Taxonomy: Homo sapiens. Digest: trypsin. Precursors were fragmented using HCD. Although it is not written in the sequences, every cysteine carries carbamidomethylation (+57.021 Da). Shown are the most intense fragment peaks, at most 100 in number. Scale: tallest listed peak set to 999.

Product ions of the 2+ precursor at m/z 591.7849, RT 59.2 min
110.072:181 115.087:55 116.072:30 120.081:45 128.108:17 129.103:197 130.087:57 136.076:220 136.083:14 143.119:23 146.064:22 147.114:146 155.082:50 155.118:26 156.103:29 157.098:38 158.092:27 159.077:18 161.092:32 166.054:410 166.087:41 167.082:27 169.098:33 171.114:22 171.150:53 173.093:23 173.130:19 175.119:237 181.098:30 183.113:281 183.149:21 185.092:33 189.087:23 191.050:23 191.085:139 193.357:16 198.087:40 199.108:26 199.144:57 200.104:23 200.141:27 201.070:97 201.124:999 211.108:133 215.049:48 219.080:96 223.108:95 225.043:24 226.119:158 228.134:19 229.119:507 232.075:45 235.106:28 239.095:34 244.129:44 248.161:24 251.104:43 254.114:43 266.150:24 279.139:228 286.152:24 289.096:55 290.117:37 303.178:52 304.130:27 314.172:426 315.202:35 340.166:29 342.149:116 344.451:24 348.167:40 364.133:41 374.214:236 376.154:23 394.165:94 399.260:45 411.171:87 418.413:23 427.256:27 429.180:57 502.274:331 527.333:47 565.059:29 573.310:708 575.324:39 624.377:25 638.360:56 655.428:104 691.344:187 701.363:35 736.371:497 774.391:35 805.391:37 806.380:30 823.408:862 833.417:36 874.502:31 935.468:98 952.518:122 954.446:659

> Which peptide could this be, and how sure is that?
{"EVMSYAQAQR": 0.99}

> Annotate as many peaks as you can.
* 201.124 = a2+
* 823.408 = y7+
* 573.310 = y5+
* 954.446 = y8+
* 229.119 = b2+
* 736.371 = y6+
* 502.274 = y4+
* 175.119 = y1+
* 374.214 = y3+
* 136.076 = Y immonium
* 191.085 = internal-MS-CO
* 211.108 = b2-H2O+
* 342.149 = b3-H2O+
* 201.070 = internal-MS-H2O
* 219.080 = internal-MS
* 223.108 = internal-SY-CO
* 429.180 = b4-H2O+
* 303.178 = y2+
* 251.104 = internal-SY
* 805.391 = y7-H2O+
* 806.380 = y7-NH3+
* 235.106 = internal-YA
* 158.092 = y1-NH3+
* 286.152 = y2-NH3+
* 200.104 = internal-AQ

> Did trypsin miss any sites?
Zero.

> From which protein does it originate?
Peregrin (BRPF1, P55201), residues 88 to 97.

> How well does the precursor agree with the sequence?
The expected m/z is 591.7822, making the error +4.5 ppm.